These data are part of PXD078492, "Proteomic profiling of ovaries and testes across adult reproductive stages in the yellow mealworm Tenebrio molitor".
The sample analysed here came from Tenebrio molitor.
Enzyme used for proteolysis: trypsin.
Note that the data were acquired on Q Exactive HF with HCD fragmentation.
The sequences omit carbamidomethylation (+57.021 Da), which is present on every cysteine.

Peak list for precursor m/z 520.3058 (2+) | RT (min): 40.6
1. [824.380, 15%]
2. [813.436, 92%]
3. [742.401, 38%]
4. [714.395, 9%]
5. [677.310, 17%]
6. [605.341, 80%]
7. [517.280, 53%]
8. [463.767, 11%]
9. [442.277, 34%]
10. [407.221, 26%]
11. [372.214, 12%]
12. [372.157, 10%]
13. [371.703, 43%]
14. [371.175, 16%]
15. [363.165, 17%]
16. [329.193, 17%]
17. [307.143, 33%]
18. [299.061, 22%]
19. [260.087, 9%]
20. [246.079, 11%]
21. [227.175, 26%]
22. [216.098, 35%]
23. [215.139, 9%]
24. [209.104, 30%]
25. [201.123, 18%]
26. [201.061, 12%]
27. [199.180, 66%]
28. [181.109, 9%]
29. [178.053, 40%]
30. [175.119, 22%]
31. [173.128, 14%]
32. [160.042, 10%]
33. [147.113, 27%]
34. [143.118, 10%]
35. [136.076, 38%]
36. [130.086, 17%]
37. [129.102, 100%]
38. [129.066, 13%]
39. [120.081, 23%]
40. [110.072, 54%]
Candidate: LIAHYLGPR 99%
Modifications: none
Bond coverage: 7 of 8
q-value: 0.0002
Measured neutral mass: 1038.597 Da
Residues whose order the peaks leave open: G7-P8
Interpreted peaks:
175.119  y1
329.193  y3
442.277  y4
605.341  y5
742.401  y6
371.703  y6^2
813.436  y7
407.221  y7^2
463.767  y8^2
227.175  b2
199.180  a2
181.109  internal AH-CO
209.104  internal AH
110.072  imm. H
136.076  imm. Y